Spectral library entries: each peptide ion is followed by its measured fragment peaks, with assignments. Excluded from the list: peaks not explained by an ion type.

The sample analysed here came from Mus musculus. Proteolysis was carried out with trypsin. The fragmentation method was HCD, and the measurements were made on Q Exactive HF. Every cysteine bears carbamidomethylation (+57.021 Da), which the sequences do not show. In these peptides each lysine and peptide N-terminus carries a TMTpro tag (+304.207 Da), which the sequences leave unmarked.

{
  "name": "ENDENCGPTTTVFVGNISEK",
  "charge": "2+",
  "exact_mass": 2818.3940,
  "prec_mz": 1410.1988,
  "x": [120.081, 305.214, 406.262, 434.258, 451.320, 548.301, 580.362, 649.378, 663.328, 667.395, 780.477, 792.370, 906.410, 951.542, 1038.450, 1050.609, 1066.442, 1123.463, 1197.678],
  "rel_int": [11.3, 41.3, 12.1, 45.2, 100.0, 13.8, 32.3, 7.8, 81.7, 62.4, 10.4, 19.4, 22.3, 32.1, 17.5, 24.3, 20.7, 25.8, 11.8],
  "assignment": ["imm F", "tag ion", "a1", "b1", "y1", "b2", "y2", "y3-H2O", "b3", "y3", "y4", "b4", "b5", "y6", "a6", "y7", "b6", "b7", "y8"]
}
ID confidence: high